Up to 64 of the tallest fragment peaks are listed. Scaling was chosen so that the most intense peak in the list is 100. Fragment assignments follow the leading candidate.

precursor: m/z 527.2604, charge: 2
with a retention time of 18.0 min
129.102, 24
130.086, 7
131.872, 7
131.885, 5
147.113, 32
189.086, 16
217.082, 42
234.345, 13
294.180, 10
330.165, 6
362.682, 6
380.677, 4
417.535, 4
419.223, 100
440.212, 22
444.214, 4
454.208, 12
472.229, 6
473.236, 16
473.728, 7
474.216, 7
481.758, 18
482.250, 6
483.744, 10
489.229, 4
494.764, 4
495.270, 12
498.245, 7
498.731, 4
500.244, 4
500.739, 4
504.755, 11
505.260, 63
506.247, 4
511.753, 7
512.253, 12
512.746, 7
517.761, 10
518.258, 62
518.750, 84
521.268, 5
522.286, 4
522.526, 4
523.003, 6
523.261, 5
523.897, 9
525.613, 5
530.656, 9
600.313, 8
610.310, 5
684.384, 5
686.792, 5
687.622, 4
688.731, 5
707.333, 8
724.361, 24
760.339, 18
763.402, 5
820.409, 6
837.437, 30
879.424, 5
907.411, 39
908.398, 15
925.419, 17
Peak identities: 147.11 = y1, 294.18 = y2, 454.21 = y3, 610.31 = y4, 724.36 = y5, 362.68 = y5^2+, 837.44 = y6, 419.22 = y6^2+, 483.74 = y7^2+, 217.08 = b2, 330.17 = b3, 444.21 = b4, 600.31 = b5, 760.34 = b6, 380.68 = b6^2+, 907.41 = b7, 129.10 = y1-H2O, 130.09 = y1-NH3, 707.33 = y5-NH3, 820.41 = y6-NH3, 189.09 = a2, 518.26 = precursor-H2O^2+, 518.75 = precursor-NH3^2+
Best match: SEINRC(cam)FK 0.99
Modified residues: carbamidomethylation on C6
Chemical formula: C44H72N14O14S
Error: -1.0 ppm
Matched intensity: 60%

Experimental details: Conditions of this sample: run type: standard. Fragmented using HCD. These are synthetic peptides, not a digest.